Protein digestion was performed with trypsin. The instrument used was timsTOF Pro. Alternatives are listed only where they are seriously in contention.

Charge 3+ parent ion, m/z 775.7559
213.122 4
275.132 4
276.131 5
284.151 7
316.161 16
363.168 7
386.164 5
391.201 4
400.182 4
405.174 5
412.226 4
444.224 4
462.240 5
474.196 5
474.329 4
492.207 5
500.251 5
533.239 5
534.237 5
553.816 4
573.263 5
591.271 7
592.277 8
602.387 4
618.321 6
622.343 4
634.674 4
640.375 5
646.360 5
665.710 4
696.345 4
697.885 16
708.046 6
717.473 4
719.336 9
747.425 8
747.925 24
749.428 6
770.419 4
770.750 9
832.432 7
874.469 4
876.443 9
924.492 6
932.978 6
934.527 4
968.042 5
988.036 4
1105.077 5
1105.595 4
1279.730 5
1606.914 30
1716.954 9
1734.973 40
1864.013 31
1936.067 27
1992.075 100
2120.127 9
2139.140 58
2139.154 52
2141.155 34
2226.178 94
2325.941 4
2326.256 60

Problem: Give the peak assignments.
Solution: 474.329: y4, 602.387: y5, 1279.730: y11, 640.375: y11++, 697.885: y12++, 747.425: y13++, 1606.914: y14, 1734.973: y15, 1864.013: y16, 968.042: y17++, 1992.075: y18, 2139.140: y19, 2226.178: y20, 391.201: b4, 462.240: b5, 591.271: b6, 719.336: b7, 832.432: b8, 1716.954: y15-H2O, 988.036: y18-NH3++, 1105.077: y20-NH3++, 316.161: b3-H2O, 444.224: b5-H2O, 573.263: b6-H2O, 363.168: internal-SFGA, 386.164: internal-GAEQ, 400.182: internal-VDNA, 405.174: internal-FGAE

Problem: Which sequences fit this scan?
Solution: VSFGAEQIVDNAHEIIQTLIK (confident, 99%)

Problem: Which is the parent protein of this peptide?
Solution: Large ribosomal subunit protein uL1 (rplA, A5FIJ0), residues 178 to 198.